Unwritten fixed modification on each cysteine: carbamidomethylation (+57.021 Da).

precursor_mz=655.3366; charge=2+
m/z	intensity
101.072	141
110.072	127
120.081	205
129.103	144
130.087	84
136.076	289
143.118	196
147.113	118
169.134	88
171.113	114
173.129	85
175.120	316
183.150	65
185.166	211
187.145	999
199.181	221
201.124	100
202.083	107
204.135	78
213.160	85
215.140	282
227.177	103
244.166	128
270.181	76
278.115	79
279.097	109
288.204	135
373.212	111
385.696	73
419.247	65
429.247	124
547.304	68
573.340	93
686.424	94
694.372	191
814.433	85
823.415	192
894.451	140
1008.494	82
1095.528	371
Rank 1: TLSNAEFQMLR (prob. 99%)
PTMs: none
Elemental formula: C56H92N16O18S
Theoretical neutral mass: 1308.6496 Da
Backbone bonds with an ion: 9 of 10
Protein match: Carbamoyl-phosphate synthase [ammonia], mitochondrial (CPS1, P31327)
Protein's organism: Homo sapiens
Measured neutral mass: 1308.659 Da
Stretches of unproven order: T1-L2
Ion assignments:
101.072	141	immonium Q
110.072	127	?
120.081	205	immonium F
129.103	144	?
130.087	84	?
136.076	289	?
143.118	196	?
147.113	118	?
169.134	88	?
171.113	114	?
173.129	85	internal-LS-CO
175.120	316	y1
183.150	65	?
185.166	211	?
187.145	999	a2
199.181	221	?
201.124	100	internal-LS
202.083	107	internal-SN
204.135	78	?
213.160	85	?
215.140	282	b2
227.177	103	?
244.166	128	?
270.181	76	?
278.115	79	?
279.097	109	?
288.204	135	y2
373.212	111	?
385.696	73	?
419.247	65	y3
429.247	124	?
547.304	68	y4
573.340	93	?
686.424	94	?
694.372	191	y5
814.433	85	?
823.415	192	y6
894.451	140	y7
1008.494	82	y8
1095.528	371	y9

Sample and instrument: Organism(s): Homo sapiens. Fragmentation: HCD.